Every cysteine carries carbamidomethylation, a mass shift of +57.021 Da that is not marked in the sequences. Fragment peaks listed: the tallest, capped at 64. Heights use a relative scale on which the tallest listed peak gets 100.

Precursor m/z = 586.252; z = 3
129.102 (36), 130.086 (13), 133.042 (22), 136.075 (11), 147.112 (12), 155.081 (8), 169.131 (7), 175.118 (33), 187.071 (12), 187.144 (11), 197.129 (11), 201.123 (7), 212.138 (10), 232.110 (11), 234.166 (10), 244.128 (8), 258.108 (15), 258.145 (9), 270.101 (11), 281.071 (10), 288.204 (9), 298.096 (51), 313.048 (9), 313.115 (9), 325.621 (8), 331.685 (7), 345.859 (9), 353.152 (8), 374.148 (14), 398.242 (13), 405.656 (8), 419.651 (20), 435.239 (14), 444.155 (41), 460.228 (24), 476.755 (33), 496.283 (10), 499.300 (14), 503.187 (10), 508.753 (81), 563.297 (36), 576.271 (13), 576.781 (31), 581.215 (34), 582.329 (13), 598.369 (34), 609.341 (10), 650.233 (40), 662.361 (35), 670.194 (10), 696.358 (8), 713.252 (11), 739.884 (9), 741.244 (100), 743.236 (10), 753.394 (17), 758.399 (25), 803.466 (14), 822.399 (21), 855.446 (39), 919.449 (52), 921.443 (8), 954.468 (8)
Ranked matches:
1) CHPGECPPCVQM[Oxidation]LR: firm, 99%
Mods: oxidation on M12 | Chemical formula: C70H113N23O22S4 | Explained intensity: 62% | Source protein: NF-X1-type zinc finger protein NFXL1 (NFXL1, Q6ZNB6) | Location: 721-734 | Organism: Homo sapiens | Precursor neutral mass: 1755.734 Da | Residues the ladder does not order: C1-H2, P3-E5
Peak identities:
  741.244 b6
  508.753 y8^2
  919.449 y7
  298.096 b2
  444.155 int PGEC
  855.446 y7-CH4SO
  563.297 y4
  662.361 y5
  598.369 y5-CH4SO
  581.215 b5
  476.755 y8-CH4SO^2
  175.118 y1
  758.399 y6-CH4SO
  460.228 y7^2
  133.042 a1
  822.399 y6
  419.651 b7^2
  499.300 y4-CH4SO
  435.239 y3
  187.071 int GE
  713.252 a6
  270.101 a2
  288.204 y2
  155.081 int PG
  331.685 y5^2

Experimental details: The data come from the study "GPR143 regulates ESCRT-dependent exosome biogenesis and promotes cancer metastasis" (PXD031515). Organism of origin: Homo sapiens. Instrument | Q Exactive.